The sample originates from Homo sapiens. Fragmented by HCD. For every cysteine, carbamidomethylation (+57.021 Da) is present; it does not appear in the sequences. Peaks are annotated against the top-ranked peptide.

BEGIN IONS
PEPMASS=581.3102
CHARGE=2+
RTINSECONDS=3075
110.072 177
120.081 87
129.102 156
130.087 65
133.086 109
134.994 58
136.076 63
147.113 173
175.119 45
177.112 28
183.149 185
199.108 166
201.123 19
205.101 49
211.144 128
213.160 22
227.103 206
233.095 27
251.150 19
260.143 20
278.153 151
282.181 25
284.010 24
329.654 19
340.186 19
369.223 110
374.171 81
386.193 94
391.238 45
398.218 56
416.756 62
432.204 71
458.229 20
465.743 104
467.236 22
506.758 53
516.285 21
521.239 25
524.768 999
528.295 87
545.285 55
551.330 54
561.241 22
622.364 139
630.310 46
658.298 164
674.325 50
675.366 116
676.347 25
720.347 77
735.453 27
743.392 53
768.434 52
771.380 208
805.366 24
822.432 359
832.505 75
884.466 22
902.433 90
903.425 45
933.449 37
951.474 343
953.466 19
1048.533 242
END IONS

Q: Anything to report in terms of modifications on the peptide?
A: No modification to report.

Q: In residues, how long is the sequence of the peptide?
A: 9 residues.

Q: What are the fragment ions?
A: 147.113 y1 | 278.153 y2 | 391.238 y3 | 528.295 y4 | 675.366 y5 | 822.432 y6 | 951.474 y7 | 1048.533 y8 | 524.768 y8^2 | 211.144 b2 | 340.186 b3 | 771.380 b6 | 386.193 b6^2 | 884.466 b7 | 129.102 y1-H2O | 130.087 y1-NH3 | 260.143 y2-H2O | 467.236 y7-H2O^2 | 183.149 a2 | 743.392 a6 | 199.108 internal-PE-CO | 227.103 internal-PE | 251.150 internal-HI | 374.171 internal-PEF | 398.218 internal-FHI | 432.204 internal-FFH | 521.239 internal-PEFF | 545.285 internal-FFHI | 658.298 internal-PEFFH | 110.072 immonium H | 120.081 immonium F

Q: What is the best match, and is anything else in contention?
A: IPEFFHIMK
Est. probability: 99%
Next best: none